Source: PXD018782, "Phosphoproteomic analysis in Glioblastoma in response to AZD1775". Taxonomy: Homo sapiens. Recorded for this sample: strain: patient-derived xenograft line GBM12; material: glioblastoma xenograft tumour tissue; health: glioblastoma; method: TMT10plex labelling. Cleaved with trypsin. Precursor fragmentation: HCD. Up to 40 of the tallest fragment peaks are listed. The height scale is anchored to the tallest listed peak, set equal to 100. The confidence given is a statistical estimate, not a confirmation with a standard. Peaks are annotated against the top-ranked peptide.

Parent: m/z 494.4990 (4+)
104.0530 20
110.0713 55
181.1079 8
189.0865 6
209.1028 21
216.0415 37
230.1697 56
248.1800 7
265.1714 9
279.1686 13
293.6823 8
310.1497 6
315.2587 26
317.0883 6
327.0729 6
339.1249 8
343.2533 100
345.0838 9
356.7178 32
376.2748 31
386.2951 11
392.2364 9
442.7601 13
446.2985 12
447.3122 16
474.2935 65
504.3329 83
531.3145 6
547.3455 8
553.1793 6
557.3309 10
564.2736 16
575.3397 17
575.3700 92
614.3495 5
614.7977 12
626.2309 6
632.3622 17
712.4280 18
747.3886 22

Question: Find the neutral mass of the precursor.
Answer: 1973.967 Da, i.e. (m/z − 1.00728) × 4.

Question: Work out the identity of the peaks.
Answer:
376.2748: y1 +K[TMT6plex]
447.3122: y2 +A
504.3329: y3 +G
575.3700: y4 +A
712.4280: y5 +H
356.7178: y5(2+)
392.2364: y6(2+) +A
442.7601: y7(2+) +T
564.2736: y8(2+) +Y[Phospho]
614.7977: y9(2+) +T
343.2533: b1 +[TMT6plex]-L
474.2935: b2 +M
575.3397: b3 +T
632.3622: b4 +G
747.3886: b5 +D
557.3309: b3-H2O
614.3495: b4-H2O
315.2587: a1
446.2985: a2
547.3455: a3
181.1079: internal AH-CO
209.1028: internal AH
310.1497: internal TAH
317.0883: internal TY[Phospho]-CO
327.0729: internal TY[Phospho]-H2O
345.0838: internal TY[Phospho]
553.1793: internal Y[Phospho]TAH
104.0530: imm M
110.0713: imm H
216.0415: imm Y(ph)
230.1697: whole tag

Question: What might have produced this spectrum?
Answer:
#1 [TMT6plex]-LMTGDTY[Phospho]TAHAGAK[TMT6plex] (high)

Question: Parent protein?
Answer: Tyrosine-protein kinase ABL1 (ABL1, P00519), residues 387 to 400; the same sequence is also encoded elsewhere (other genes: 1).

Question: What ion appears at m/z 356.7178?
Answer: The identity of the m/z 356.7178 peak is y5(2+): the last 5 residues (HAGAK), charge 2+.

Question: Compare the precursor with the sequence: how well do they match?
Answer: The computed m/z is 494.4995; the error is therefore -0.9 ppm.

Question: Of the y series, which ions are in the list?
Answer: y1, y2, y3, y4, y5, y6, y7, y8 and y9.